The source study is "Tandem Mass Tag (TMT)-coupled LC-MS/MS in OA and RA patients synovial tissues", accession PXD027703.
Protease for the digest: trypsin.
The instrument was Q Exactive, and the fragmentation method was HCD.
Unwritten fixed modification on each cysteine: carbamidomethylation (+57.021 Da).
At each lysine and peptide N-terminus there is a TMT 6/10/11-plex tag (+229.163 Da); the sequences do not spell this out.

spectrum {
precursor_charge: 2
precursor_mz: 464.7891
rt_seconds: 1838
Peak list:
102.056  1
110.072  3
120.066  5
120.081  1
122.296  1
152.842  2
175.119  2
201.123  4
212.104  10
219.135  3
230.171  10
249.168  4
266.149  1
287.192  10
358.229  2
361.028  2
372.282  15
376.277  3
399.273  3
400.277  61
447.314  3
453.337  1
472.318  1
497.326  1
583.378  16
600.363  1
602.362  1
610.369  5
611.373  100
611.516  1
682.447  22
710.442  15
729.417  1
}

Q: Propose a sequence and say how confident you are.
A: GLPNVVT
Match probability: 99%

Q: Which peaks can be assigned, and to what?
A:
b4+	611.373
b2+	400.277
a5+	682.447
a4+	583.378
a2+	372.282
b5+	710.442
b1+	287.192
internal PN	212.104
cleaved tag	230.171
y1+	120.066
y2-H2O+	201.123
y2+	219.135
y1-H2O+	102.056
b3+	497.326